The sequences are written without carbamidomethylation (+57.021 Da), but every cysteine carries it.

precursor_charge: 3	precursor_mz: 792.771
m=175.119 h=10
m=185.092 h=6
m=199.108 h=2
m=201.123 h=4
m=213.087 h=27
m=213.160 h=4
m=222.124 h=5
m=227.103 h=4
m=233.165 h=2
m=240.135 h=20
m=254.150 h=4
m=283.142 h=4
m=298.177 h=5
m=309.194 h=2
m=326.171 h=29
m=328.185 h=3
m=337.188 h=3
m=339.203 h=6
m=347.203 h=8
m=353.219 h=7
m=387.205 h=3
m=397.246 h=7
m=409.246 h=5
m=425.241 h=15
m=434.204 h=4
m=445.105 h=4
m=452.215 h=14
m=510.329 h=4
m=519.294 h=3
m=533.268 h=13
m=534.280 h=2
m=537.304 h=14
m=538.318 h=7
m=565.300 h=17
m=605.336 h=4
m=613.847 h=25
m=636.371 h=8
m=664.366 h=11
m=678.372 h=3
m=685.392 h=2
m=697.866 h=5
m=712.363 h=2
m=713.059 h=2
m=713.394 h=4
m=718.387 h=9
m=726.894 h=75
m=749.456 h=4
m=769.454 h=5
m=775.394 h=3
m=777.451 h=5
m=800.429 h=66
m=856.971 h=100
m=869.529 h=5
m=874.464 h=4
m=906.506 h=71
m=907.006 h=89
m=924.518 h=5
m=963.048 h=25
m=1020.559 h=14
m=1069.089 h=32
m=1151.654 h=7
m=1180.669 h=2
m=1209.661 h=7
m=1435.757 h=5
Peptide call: [Gln->pyro-Glu]-QKPDIVLFPEPVRVLEGETAR, 99%
Molecular formula: C108H174N28O32
Calculated mass: 2375.2849 Da
Explained intensity: 89%
Bond coverage: 14 of 20
Observed mass: 2375.291 Da
Stretches of unproven order: Q1-K2, P11-R13, L15-E16, G17-E18, T19-A20
Identified fragments:
m=175.119 h=10 y1
m=185.092 h=6 int. PD-CO
m=199.108 h=2 int. PE-CO
m=201.123 h=4 n/a
m=213.087 h=27 int. PD
m=213.160 h=4 int. IV
m=222.124 h=5 b2-H2O
m=227.103 h=4 int. PE
m=233.165 h=2 n/a
m=240.135 h=20 b2
m=254.150 h=4 n/a
m=283.142 h=4 n/a
m=298.177 h=5 n/a
m=309.194 h=2 a3
m=326.171 h=29 int. PDI
m=328.185 h=3 int. DIV
m=337.188 h=3 b3
m=339.203 h=6 n/a
m=347.203 h=8 y3
m=353.219 h=7 n/a
m=387.205 h=3 n/a
m=397.246 h=7 n/a
m=409.246 h=5 n/a
m=425.241 h=15 int. PDIV
m=434.204 h=4 b4-H2O
m=445.105 h=4 n/a
m=452.215 h=14 b4
m=510.329 h=4 n/a
m=519.294 h=3 n/a
m=533.268 h=13 y5
m=534.280 h=2 n/a
m=537.304 h=14 a5
m=538.318 h=7 n/a
m=565.300 h=17 b5
m=605.336 h=4 y11-NH3^2
m=613.847 h=25 y11^2
m=636.371 h=8 a6
m=664.366 h=11 b6
m=678.372 h=3 y12^2
m=685.392 h=2 int. PDIVLF
m=697.866 h=5 n/a
m=712.363 h=2 n/a
m=713.059 h=2 y19^3
m=713.394 h=4 y19^3 isotope
m=718.387 h=9 y13-NH3^2
m=726.894 h=75 y13^2
m=749.456 h=4 a7
m=769.454 h=5 n/a
m=775.394 h=3 y7
m=777.451 h=5 b7
m=800.429 h=66 y14^2
m=856.971 h=100 y15^2
m=869.529 h=5 n/a
m=874.464 h=4 y8
m=906.506 h=71 y16^2
m=907.006 h=89 y16^2 isotope
m=924.518 h=5 b8
m=963.048 h=25 y17^2
m=1020.559 h=14 y18^2
m=1069.089 h=32 y19^2
m=1151.654 h=7 n/a
m=1180.669 h=2 n/a
m=1209.661 h=7 y11-NH3
m=1435.757 h=5 y13-NH3

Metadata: This sample is of Sus scrofa domesticus origin. Decellularized porcine heart extracellular matrix (HEM) hydrogel, used as a scaffold for engineered human cardiac tissues, was profiled by bottom-up proteomics. The design tests reproducibility across production batches from one donor (A#1–A#3) and across different donor hearts (A, B, C). The sample: material: decellularized heart extracellular matrix hydrogel. Protein cleavage by trypsin. Recorded with HCD fragmentation (instrument: Q Exactive HF).